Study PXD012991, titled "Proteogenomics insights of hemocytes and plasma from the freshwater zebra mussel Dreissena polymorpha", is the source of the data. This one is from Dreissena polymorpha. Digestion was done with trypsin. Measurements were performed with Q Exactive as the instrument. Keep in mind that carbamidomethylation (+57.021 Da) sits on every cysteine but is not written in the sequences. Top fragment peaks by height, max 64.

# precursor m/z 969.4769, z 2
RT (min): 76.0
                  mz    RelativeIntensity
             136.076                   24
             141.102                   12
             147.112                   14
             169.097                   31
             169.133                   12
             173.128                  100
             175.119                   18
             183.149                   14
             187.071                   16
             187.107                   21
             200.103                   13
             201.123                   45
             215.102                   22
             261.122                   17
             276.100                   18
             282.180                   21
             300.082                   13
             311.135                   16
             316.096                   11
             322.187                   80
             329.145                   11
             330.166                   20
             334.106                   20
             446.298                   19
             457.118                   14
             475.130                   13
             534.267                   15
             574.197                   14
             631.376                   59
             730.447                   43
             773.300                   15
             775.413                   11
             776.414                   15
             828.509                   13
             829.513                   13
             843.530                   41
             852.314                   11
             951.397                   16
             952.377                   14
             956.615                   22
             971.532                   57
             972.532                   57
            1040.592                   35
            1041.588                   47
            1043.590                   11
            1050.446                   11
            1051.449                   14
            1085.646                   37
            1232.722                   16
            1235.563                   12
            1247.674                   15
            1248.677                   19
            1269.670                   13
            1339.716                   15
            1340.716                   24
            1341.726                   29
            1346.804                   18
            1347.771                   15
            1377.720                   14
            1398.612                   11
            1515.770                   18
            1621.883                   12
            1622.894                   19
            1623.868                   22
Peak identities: y(1) 147.112 | y(4) 446.298 | y(6) 631.376 | y(7) 730.447 | y(8) 843.530 | y(9) 956.615 | y(10) 1085.646 | y(11) 1232.722 | b(2) 187.071 | b(3) 334.106 | b(3)-H2O 316.096
Possible sequences: {"GEM(+15.99)QEN(+0.98)FEIIVGQSVLK": "probable, 85%", "GEM(+15.99)QENFEIIVGQSVLK via the M+1 peak": "unlikely, 5%", "GEM(+15.99)Q(+0.98)ENFEIIVGQSVLK": "unlikely, 5%"}
Modified residues: oxidation on M3 and deamidation on N6
Elemental formula: C84H136N20O30S
Theoretical neutral mass: 1936.9452 Da
Mass error: -3.1 ppm
Backbone bonds with an ion: 10 of 16
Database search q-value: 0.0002
Protein match: Elongation factor EFG domain-containing protein (DPMN_107684, A0A9D4QL98)
Neutral mass: 1936.939 Da
Stretches of unproven order: G1-E2, Q4-N6, G12-Q13, S14-L16